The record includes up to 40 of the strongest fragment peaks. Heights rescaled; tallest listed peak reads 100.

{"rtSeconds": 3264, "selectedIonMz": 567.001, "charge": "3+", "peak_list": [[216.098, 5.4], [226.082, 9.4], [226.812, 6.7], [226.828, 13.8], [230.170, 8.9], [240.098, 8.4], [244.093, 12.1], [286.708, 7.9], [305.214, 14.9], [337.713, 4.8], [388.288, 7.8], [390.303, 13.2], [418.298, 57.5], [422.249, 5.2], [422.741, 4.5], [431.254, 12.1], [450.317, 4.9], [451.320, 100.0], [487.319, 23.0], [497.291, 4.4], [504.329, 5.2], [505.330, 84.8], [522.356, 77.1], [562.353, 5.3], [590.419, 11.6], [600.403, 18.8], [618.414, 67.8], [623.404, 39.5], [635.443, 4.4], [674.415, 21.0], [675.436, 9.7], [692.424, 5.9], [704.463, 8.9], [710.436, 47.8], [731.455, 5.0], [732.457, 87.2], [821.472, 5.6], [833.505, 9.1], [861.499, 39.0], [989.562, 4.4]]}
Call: [TMTpro]-ISLNEQSTAK[TMTpro] (confident)
Calculated monoisotopic mass: 1697.9809 Da | Intensity explained: 84% | Bond coverage: 9 of 9 | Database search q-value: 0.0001 | Taxon: Bdellovibrio bacteriovorus | Neutral mass: 1697.981 Da
Interpreted peaks: 451.320 y1, 732.457 b4, 505.330 b2, 522.356 y2, 618.414 b3, 418.298 b1, 710.436 y4, 623.404 y3, 861.499 b5, 487.319 b2-18, 600.403 b3-18, 305.214 tag ion, 390.303 a1, 244.093 int(NE), 590.419 a3, 226.082 int(NE-18), 833.505 a5, 704.463 a4, 692.424 y4-18, 821.472 y5-17, 216.098 int(QS), 989.562 b6

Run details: The sample is from Bdellovibrio bacteriovorus HD100. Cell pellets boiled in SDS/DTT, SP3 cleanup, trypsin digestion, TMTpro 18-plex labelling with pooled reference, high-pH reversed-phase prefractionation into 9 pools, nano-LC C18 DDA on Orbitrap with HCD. Proteolysis: trypsin. The measurements were made on Orbitrap Fusion Lumos.